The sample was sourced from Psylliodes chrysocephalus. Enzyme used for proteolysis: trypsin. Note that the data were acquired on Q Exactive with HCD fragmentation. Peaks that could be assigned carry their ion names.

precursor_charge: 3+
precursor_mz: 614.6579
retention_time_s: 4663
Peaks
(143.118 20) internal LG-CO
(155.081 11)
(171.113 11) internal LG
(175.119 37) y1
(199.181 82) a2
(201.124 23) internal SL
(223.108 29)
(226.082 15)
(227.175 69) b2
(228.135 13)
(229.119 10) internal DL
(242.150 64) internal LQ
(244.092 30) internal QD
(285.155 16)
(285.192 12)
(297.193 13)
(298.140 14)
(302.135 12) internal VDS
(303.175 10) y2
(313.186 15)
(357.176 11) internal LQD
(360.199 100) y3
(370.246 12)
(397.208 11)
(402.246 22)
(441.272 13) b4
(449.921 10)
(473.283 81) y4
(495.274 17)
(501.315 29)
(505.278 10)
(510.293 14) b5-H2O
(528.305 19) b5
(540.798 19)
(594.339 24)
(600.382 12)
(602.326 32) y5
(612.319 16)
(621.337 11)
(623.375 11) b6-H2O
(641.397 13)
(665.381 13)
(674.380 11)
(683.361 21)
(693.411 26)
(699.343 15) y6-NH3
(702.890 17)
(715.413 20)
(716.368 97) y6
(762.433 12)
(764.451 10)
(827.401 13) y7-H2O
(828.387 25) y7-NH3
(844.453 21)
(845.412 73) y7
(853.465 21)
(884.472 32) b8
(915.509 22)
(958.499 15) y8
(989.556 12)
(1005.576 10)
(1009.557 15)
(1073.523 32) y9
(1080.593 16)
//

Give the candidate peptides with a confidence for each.
LLVDSLQDLENELGQR
Reliability: confident
Not ruled out: nothing close

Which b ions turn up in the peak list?
b2, b4, b5 and b8.

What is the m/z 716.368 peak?
The peak at m/z 716.368 is y6: the last 6 residues (NELGQR), charge 1+.

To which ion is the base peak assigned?
m/z 360.199 is due to y3, that is, the last 3 residues (GQR), charge 1+.

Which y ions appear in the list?
y1, y2, y3, y4, y5, y6, y7, y8 and y9.